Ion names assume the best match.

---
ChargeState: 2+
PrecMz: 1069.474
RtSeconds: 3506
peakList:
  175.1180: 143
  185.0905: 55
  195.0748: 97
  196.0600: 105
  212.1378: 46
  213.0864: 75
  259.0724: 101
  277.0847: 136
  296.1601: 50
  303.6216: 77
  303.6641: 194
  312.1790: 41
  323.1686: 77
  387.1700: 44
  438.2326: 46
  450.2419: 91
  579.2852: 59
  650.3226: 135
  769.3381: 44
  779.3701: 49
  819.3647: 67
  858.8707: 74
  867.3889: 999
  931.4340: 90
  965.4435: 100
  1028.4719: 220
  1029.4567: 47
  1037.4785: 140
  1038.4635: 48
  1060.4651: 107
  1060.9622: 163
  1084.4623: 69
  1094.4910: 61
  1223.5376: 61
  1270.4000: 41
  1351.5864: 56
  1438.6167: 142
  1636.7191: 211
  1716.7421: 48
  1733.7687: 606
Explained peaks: y1 +R (175.1180), y3 +FQ (450.2419), y4 +E (579.2852), y5 +A (650.3226), y6 +E (779.3701), y7 +W (965.4435), y8 +E (1094.4910), y9 +E (1223.5376), y10 +Q (1351.5864), y11 +S (1438.6167), y13 +PT (1636.7191), y14 +P (1733.7687), y14++ (867.3889), y15++ +K (931.4340), b2 +EM[+15.9949] (277.0847), y14-NH3 (1716.7421), y14-NH3++ (858.8707), b2-CH4SO (213.0864), b2-H2O (259.0724), b3-H2O (387.1700), b4-CH4SO (438.2326), p-CH4SO++ (1037.4785), p-H2O++ (1060.4651), p-NH3++ (1060.9622), PPT internal (296.1601)
Potential peptides:
1) EM[+15.9949]KPPTSQEEWEAEFQR - 0.99
Chemical formula: C92H136N24O33S
Calculated monoisotopic mass: 2136.9422 Da
Cleavages seen: 13 of 16
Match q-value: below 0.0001
Protein: Heme A synthase COX15 (COX15, Q7KZN9)
Location: 107-123
Protein's organism: Homo sapiens
Neutral mass: 2136.933 Da

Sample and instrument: Species in the dataset: Caenorhabditis elegans and Homo sapiens. Proteins were proteolysed with trypsin. Spectra were recorded on Q Exactive HF using HCD fragmentation.